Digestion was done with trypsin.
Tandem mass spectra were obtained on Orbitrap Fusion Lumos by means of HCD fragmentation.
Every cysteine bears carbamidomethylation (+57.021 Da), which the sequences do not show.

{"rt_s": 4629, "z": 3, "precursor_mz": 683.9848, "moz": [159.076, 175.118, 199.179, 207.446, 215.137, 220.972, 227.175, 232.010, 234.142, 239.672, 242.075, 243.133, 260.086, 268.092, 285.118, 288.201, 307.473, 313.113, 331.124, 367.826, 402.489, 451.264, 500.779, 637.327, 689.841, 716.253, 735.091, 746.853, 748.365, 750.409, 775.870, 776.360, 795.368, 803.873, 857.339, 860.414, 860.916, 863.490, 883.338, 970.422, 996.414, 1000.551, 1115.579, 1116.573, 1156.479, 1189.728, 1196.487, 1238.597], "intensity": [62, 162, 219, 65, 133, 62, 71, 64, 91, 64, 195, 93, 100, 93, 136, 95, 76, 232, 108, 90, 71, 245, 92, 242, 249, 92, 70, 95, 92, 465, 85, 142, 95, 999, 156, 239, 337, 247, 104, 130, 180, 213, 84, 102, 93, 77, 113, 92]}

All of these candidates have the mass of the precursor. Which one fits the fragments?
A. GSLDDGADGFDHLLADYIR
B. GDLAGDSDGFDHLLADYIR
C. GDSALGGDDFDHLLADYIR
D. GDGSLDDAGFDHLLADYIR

Option C. How many b and y ions match? 9 for A, 9 for B, 14 for C and 9 for D.

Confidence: 0.99
Ion assignments:
y1	175.118
y2	288.201
y3	451.264
y5	637.327
y6	750.409
y7	863.490
y8	1000.551
y8^2+	500.779
y9	1115.579
y12^2+	746.853
y14^2+	803.873
y15^2+	860.414
b3	260.086
b4	331.124
b3-H2O	242.075
b4-H2O	313.113
internal-SA	159.076
internal-LL-CO	199.179
internal-LL	227.175
y15^2+ isotope	860.916
y9 isotope	1116.573